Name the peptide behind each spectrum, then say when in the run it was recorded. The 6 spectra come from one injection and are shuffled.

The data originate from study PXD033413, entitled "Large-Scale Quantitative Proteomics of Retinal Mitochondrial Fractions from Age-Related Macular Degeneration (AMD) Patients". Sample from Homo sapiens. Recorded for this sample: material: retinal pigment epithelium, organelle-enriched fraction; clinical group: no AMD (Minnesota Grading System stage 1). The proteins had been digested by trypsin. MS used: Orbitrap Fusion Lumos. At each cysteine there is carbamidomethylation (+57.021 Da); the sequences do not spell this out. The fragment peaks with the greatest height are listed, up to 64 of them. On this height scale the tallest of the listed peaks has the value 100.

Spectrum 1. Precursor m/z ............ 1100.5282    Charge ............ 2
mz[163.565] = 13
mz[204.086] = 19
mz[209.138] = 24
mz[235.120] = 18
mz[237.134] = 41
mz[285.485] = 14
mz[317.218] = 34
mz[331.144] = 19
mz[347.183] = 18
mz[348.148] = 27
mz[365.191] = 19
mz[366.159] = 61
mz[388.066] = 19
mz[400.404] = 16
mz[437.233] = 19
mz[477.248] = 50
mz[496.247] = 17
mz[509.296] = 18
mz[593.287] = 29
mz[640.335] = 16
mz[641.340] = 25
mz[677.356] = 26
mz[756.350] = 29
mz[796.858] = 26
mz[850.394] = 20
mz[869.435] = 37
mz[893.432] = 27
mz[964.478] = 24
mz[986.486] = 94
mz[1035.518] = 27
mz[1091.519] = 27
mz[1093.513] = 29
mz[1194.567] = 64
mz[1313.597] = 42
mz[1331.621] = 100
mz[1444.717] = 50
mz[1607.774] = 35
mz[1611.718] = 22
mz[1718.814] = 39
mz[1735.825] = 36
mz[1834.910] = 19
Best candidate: MPHVQYIHTEASESLCGLK, 99%
Fragment ions:
mz[163.565] = 13 <n/a>
mz[204.086] = 19 <n/a>
mz[209.138] = 24 <internal HV-CO>
mz[235.120] = 18 <internal PH>
mz[237.134] = 41 <internal HV>
mz[285.485] = 14 <n/a>
mz[317.218] = 34 <y3>
mz[331.144] = 19 <internal LCG>
mz[347.183] = 18 <n/a>
mz[348.148] = 27 <b3-H2O>
mz[365.191] = 19 <internal HVQ>
mz[366.159] = 61 <b3>
mz[388.066] = 19 <n/a>
mz[400.404] = 16 <n/a>
mz[437.233] = 19 <n/a>
mz[477.248] = 50 <y4>
mz[496.247] = 17 <n/a>
mz[509.296] = 18 <n/a>
mz[593.287] = 29 <b5>
mz[640.335] = 16 <n/a>
mz[641.340] = 25 <n/a>
mz[677.356] = 26 <y6>
mz[756.350] = 29 <b6>
mz[796.858] = 26 <b14-H2O++>
mz[850.394] = 20 <n/a>
mz[869.435] = 37 <b7>
mz[893.432] = 27 <y8>
mz[964.478] = 24 <y9>
mz[986.486] = 94 <y17++>
mz[1035.518] = 27 <n/a>
mz[1091.519] = 27 <parent-H2O++>
mz[1093.513] = 29 <y10>
mz[1194.567] = 64 <y11>
mz[1313.597] = 42 <y12-H2O>
mz[1331.621] = 100 <y12>
mz[1444.717] = 50 <y13>
mz[1607.774] = 35 <y14>
mz[1611.718] = 22 <n/a>
mz[1718.814] = 39 <y15-NH3>
mz[1735.825] = 36 <y15>
mz[1834.910] = 19 <y16>
RT (min): 61.3

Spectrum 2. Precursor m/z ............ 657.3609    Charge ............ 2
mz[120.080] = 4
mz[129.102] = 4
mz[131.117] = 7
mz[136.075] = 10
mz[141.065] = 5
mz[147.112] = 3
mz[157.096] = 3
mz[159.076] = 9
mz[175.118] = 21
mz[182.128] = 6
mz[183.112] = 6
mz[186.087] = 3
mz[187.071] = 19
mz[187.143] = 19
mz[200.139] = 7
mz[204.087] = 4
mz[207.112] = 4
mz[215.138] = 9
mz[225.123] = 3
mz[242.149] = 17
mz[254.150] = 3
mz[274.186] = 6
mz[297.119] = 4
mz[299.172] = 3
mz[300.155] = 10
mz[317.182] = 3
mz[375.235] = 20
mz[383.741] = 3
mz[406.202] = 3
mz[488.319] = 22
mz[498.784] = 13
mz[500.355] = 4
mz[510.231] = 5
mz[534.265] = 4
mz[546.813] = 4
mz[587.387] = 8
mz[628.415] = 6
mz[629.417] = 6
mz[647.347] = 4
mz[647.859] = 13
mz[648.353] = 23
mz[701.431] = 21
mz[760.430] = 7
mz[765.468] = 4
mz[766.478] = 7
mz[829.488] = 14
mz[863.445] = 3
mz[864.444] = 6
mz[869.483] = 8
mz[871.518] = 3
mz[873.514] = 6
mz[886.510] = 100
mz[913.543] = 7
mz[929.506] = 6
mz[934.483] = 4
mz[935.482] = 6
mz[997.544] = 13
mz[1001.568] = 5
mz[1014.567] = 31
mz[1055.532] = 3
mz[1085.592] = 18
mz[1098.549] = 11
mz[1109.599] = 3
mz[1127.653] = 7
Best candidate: GELQGQNVLTVR, 99%
Fragment ions:
mz[120.080] = 4 <n/a>
mz[129.102] = 4 <n/a>
mz[131.117] = 7 <n/a>
mz[136.075] = 10 <n/a>
mz[141.065] = 5 <n/a>
mz[147.112] = 3 <n/a>
mz[157.096] = 3 <n/a>
mz[159.076] = 9 <a2>
mz[175.118] = 21 <y1>
mz[182.128] = 6 <n/a>
mz[183.112] = 6 <n/a>
mz[186.087] = 3 <internal QG>
mz[187.071] = 19 <b2>
mz[187.143] = 19 <internal LT-CO>
mz[200.139] = 7 <n/a>
mz[204.087] = 4 <n/a>
mz[207.112] = 4 <n/a>
mz[215.138] = 9 <internal LT>
mz[225.123] = 3 <n/a>
mz[242.149] = 17 <internal LQ>
mz[254.150] = 3 <n/a>
mz[274.186] = 6 <y2>
mz[297.119] = 4 <n/a>
mz[299.172] = 3 <internal LQG>
mz[300.155] = 10 <b3>
mz[317.182] = 3 <n/a>
mz[375.235] = 20 <y3>
mz[383.741] = 3 <n/a>
mz[406.202] = 3 <n/a>
mz[488.319] = 22 <y4>
mz[498.784] = 13 <y9-H2O++>
mz[500.355] = 4 <n/a>
mz[510.231] = 5 <n/a>
mz[534.265] = 4 <n/a>
mz[546.813] = 4 <n/a>
mz[587.387] = 8 <y5>
mz[628.415] = 6 <n/a>
mz[629.417] = 6 <n/a>
mz[647.347] = 4 <n/a>
mz[647.859] = 13 <n/a>
mz[648.353] = 23 <parent-H2O++>
mz[701.431] = 21 <y6>
mz[760.430] = 7 <n/a>
mz[765.468] = 4 <n/a>
mz[766.478] = 7 <n/a>
mz[829.488] = 14 <y7>
mz[863.445] = 3 <n/a>
mz[864.444] = 6 <n/a>
mz[869.483] = 8 <y8-NH3>
mz[871.518] = 3 <n/a>
mz[873.514] = 6 <n/a>
mz[886.510] = 100 <y8>
mz[913.543] = 7 <n/a>
mz[929.506] = 6 <n/a>
mz[934.483] = 4 <n/a>
mz[935.482] = 6 <n/a>
mz[997.544] = 13 <y9-NH3>
mz[1001.568] = 5 <n/a>
mz[1014.567] = 31 <y9>
mz[1055.532] = 3 <n/a>
mz[1085.592] = 18 <n/a>
mz[1098.549] = 11 <n/a>
mz[1109.599] = 3 <n/a>
mz[1127.653] = 7 <y10>
RT (min): 51.6

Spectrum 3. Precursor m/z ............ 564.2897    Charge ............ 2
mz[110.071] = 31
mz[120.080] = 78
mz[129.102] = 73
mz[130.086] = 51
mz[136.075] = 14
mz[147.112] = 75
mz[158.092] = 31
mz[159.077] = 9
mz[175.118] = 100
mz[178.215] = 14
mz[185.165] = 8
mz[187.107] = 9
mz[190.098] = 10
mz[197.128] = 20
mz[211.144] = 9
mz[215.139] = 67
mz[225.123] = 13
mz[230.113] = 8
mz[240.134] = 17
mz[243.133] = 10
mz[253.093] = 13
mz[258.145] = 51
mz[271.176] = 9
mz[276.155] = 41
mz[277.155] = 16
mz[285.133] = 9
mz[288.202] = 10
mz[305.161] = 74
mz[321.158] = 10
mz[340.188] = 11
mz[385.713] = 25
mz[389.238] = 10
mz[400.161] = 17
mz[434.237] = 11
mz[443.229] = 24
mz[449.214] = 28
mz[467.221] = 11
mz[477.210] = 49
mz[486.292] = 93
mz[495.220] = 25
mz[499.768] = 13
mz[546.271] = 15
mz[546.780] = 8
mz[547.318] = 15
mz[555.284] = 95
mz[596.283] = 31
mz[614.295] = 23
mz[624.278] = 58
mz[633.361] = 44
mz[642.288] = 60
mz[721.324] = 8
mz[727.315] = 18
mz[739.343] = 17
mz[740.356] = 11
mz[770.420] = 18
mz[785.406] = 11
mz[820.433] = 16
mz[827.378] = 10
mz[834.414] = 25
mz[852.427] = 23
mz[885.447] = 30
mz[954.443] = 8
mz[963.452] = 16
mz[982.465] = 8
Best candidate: ELDHFPLEK, 99%
Fragment ions:
mz[110.071] = 31 <imm(H)>
mz[120.080] = 78 <imm(F)>
mz[129.102] = 73 <y1-H2O>
mz[130.086] = 51 <y1-NH3>
mz[136.075] = 14 <n/a>
mz[147.112] = 75 <y1>
mz[158.092] = 31 <n/a>
mz[159.077] = 9 <n/a>
mz[175.118] = 100 <n/a>
mz[178.215] = 14 <n/a>
mz[185.165] = 8 <n/a>
mz[187.107] = 9 <n/a>
mz[190.098] = 10 <n/a>
mz[197.128] = 20 <n/a>
mz[211.144] = 9 <internal PL>
mz[215.139] = 67 <a2>
mz[225.123] = 13 <b2-H2O>
mz[230.113] = 8 <n/a>
mz[240.134] = 17 <n/a>
mz[243.133] = 10 <b2>
mz[253.093] = 13 <internal DH>
mz[258.145] = 51 <y2-H2O>
mz[271.176] = 9 <n/a>
mz[276.155] = 41 <y2>
mz[277.155] = 16 <n/a>
mz[285.133] = 9 <internal HF>
mz[288.202] = 10 <n/a>
mz[305.161] = 74 <n/a>
mz[321.158] = 10 <n/a>
mz[340.188] = 11 <internal PLE>
mz[385.713] = 25 <y6++>
mz[389.238] = 10 <y3>
mz[400.161] = 17 <internal DHF>
mz[434.237] = 11 <n/a>
mz[443.229] = 24 <y7++>
mz[449.214] = 28 <n/a>
mz[467.221] = 11 <n/a>
mz[477.210] = 49 <b4-H2O>
mz[486.292] = 93 <y4>
mz[495.220] = 25 <b4>
mz[499.768] = 13 <y8++>
mz[546.271] = 15 <n/a>
mz[546.780] = 8 <n/a>
mz[547.318] = 15 <n/a>
mz[555.284] = 95 <parent-H2O++>
mz[596.283] = 31 <n/a>
mz[614.295] = 23 <a5>
mz[624.278] = 58 <b5-H2O>
mz[633.361] = 44 <y5>
mz[642.288] = 60 <b5>
mz[721.324] = 8 <b6-H2O>
mz[727.315] = 18 <n/a>
mz[739.343] = 17 <b6>
mz[740.356] = 11 <n/a>
mz[770.420] = 18 <y6>
mz[785.406] = 11 <n/a>
mz[820.433] = 16 <n/a>
mz[827.378] = 10 <n/a>
mz[834.414] = 25 <b7-H2O>
mz[852.427] = 23 <b7>
mz[885.447] = 30 <y7>
mz[954.443] = 8 <n/a>
mz[963.452] = 16 <b8-H2O>
mz[982.465] = 8 <n/a>
RT (min): 48.8

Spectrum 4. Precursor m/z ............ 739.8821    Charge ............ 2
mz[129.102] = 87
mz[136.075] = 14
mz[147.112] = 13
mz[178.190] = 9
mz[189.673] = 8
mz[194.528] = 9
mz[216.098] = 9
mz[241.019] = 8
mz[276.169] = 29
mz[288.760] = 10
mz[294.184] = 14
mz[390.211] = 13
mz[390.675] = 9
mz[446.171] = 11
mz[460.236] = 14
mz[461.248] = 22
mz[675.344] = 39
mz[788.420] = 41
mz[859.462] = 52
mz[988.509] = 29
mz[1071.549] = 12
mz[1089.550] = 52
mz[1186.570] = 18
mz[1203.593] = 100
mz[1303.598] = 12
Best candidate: FKNTEAIGNEVTR, 99%
Fragment ions:
mz[129.102] = 87 <n/a>
mz[136.075] = 14 <n/a>
mz[147.112] = 13 <n/a>
mz[178.190] = 9 <n/a>
mz[189.673] = 8 <n/a>
mz[194.528] = 9 <n/a>
mz[216.098] = 9 <internal NT>
mz[241.019] = 8 <n/a>
mz[276.169] = 29 <b2>
mz[288.760] = 10 <n/a>
mz[294.184] = 14 <n/a>
mz[390.211] = 13 <b3>
mz[390.675] = 9 <n/a>
mz[446.171] = 11 <n/a>
mz[460.236] = 14 <n/a>
mz[461.248] = 22 <n/a>
mz[675.344] = 39 <y6>
mz[788.420] = 41 <y7>
mz[859.462] = 52 <y8>
mz[988.509] = 29 <y9>
mz[1071.549] = 12 <y10-H2O>
mz[1089.550] = 52 <y10>
mz[1186.570] = 18 <b11-NH3>
mz[1203.593] = 100 <b11>
mz[1303.598] = 12 <n/a>
RT (min): 29.4

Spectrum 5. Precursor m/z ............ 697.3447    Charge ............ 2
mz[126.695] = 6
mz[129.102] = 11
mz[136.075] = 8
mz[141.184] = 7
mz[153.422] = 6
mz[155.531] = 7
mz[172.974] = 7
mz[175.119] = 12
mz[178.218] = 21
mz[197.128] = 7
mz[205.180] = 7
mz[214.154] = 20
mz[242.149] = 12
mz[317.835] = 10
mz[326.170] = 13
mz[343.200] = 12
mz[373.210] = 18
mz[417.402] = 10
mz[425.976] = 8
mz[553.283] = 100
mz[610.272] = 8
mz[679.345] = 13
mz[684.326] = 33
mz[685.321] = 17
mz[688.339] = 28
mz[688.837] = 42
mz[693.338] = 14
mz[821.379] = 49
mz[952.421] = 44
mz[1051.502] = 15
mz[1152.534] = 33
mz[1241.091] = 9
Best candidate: QLTVMHMPGHSR, 99%
Fragment ions:
mz[126.695] = 6 <n/a>
mz[129.102] = 11 <n/a>
mz[136.075] = 8 <n/a>
mz[141.184] = 7 <n/a>
mz[153.422] = 6 <n/a>
mz[155.531] = 7 <n/a>
mz[172.974] = 7 <n/a>
mz[175.119] = 12 <y1>
mz[178.218] = 21 <n/a>
mz[197.128] = 7 <n/a>
mz[205.180] = 7 <n/a>
mz[214.154] = 20 <a2>
mz[242.149] = 12 <b2>
mz[317.835] = 10 <n/a>
mz[326.170] = 13 <b3-NH3>
mz[343.200] = 12 <b3>
mz[373.210] = 18 <n/a>
mz[417.402] = 10 <n/a>
mz[425.976] = 8 <n/a>
mz[553.283] = 100 <y5>
mz[610.272] = 8 <n/a>
mz[679.345] = 13 <n/a>
mz[684.326] = 33 <y6>
mz[685.321] = 17 <n/a>
mz[688.339] = 28 <parent-H2O++>
mz[688.837] = 42 <parent-NH3++>
mz[693.338] = 14 <b6-NH3>
mz[821.379] = 49 <y7>
mz[952.421] = 44 <y8>
mz[1051.502] = 15 <y9>
mz[1152.534] = 33 <y10>
mz[1241.091] = 9 <n/a>
RT (min): 31.7

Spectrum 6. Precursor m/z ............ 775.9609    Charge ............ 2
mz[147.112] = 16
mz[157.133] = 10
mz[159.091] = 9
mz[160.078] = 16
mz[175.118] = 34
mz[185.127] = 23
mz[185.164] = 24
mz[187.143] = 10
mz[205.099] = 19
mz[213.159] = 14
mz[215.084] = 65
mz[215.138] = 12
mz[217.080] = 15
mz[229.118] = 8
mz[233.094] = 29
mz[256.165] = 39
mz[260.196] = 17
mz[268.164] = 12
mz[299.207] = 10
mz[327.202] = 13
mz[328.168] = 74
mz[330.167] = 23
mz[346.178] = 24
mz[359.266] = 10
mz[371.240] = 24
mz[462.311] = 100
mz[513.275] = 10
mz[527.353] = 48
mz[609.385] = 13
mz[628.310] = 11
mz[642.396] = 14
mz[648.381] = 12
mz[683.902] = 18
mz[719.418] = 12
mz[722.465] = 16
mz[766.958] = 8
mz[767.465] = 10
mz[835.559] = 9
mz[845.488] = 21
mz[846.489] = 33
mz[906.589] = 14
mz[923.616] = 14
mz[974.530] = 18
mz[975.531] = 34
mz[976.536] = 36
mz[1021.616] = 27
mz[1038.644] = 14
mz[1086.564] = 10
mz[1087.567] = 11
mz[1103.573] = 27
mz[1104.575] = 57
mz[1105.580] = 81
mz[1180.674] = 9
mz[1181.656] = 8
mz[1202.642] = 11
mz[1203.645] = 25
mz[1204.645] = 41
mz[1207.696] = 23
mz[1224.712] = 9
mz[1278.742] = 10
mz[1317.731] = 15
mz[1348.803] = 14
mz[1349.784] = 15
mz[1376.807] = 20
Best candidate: LAAAWDALIVRPVR, 99%
Fragment ions:
mz[147.112] = 16 <n/a>
mz[157.133] = 10 <a2>
mz[159.091] = 9 <imm(W)>
mz[160.078] = 16 <n/a>
mz[175.118] = 34 <y1>
mz[185.127] = 23 <b2>
mz[185.164] = 24 <n/a>
mz[187.143] = 10 <n/a>
mz[205.099] = 19 <n/a>
mz[213.159] = 14 <n/a>
mz[215.084] = 65 <n/a>
mz[215.138] = 12 <n/a>
mz[217.080] = 15 <n/a>
mz[229.118] = 8 <n/a>
mz[233.094] = 29 <n/a>
mz[256.165] = 39 <b3>
mz[260.196] = 17 <n/a>
mz[268.164] = 12 <n/a>
mz[299.207] = 10 <a4>
mz[327.202] = 13 <b4>
mz[328.168] = 74 <n/a>
mz[330.167] = 23 <n/a>
mz[346.178] = 24 <n/a>
mz[359.266] = 10 <n/a>
mz[371.240] = 24 <y3>
mz[462.311] = 100 <y8++>
mz[513.275] = 10 <b5>
mz[527.353] = 48 <n/a>
mz[609.385] = 13 <y5-NH3>
mz[628.310] = 11 <b6>
mz[642.396] = 14 <n/a>
mz[648.381] = 12 <y11++>
mz[683.902] = 18 <y12++>
mz[719.418] = 12 <y13++>
mz[722.465] = 16 <y6-NH3>
mz[766.958] = 8 <parent-H2O++>
mz[767.465] = 10 <parent-H2O++ 13C>
mz[835.559] = 9 <y7-NH3>
mz[845.488] = 21 <n/a>
mz[846.489] = 33 <n/a>
mz[906.589] = 14 <y8-NH3>
mz[923.616] = 14 <y8>
mz[974.530] = 18 <n/a>
mz[975.531] = 34 <n/a>
mz[976.536] = 36 <n/a>
mz[1021.616] = 27 <y9-NH3>
mz[1038.644] = 14 <y9>
mz[1086.564] = 10 <n/a>
mz[1087.567] = 11 <n/a>
mz[1103.573] = 27 <n/a>
mz[1104.575] = 57 <n/a>
mz[1105.580] = 81 <n/a>
mz[1180.674] = 9 <b11>
mz[1181.656] = 8 <n/a>
mz[1202.642] = 11 <n/a>
mz[1203.645] = 25 <n/a>
mz[1204.645] = 41 <n/a>
mz[1207.696] = 23 <y10-NH3>
mz[1224.712] = 9 <y10>
mz[1278.742] = 10 <y11-NH3>
mz[1317.731] = 15 <n/a>
mz[1348.803] = 14 <y12-H2O>
mz[1349.784] = 15 <y12-NH3>
mz[1376.807] = 20 <b13>
RT (min): 100.5